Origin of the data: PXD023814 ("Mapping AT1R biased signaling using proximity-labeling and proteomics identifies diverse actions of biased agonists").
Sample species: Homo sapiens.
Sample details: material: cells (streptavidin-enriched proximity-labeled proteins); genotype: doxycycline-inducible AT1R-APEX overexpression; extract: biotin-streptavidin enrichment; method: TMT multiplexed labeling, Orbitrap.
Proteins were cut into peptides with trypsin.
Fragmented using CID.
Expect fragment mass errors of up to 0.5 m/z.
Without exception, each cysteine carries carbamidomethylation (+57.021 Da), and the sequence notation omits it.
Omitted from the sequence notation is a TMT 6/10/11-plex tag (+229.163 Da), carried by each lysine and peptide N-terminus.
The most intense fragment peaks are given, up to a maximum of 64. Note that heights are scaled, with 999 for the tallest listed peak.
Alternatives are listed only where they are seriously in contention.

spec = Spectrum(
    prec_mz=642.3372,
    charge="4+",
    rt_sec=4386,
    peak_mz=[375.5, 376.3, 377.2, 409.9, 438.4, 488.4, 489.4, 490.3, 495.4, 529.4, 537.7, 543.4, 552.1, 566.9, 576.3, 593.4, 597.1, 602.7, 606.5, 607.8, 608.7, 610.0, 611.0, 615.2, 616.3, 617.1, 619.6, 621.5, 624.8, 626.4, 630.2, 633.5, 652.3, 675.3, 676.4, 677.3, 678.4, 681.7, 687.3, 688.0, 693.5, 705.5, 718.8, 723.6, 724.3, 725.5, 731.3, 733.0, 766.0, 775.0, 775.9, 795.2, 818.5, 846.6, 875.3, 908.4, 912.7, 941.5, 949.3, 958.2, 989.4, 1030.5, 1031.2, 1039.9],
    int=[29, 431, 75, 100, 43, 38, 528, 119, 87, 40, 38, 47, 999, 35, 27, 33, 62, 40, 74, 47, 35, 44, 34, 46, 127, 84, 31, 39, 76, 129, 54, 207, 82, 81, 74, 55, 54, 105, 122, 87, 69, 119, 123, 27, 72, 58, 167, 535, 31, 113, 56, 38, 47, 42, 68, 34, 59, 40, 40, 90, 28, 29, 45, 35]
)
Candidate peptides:
* TFQVLGNLYSEGDCTYLK (99%)
Formula: C110[13C]8H182N24[15N]2O35S; Calculated mass: 2565.3191 Da; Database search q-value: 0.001; Protein: Methylcrotonoyl-CoA carboxylase subunit alpha, mitochondrial (MCCC1, Q96RQ3); Species: Homo sapiens
Ion assignments: 376.3 y1, 489.4 y2, 652.3 y3, 733.0 y10^2, 705.5 b4, 818.5 b5, 409.9 b5^2, 989.4 b7, 495.4 b7^2, 552.1 b8^2, 633.5 b9^2, 958.2 b15^2, 687.3 b4-H2O, 490.3 y2 13C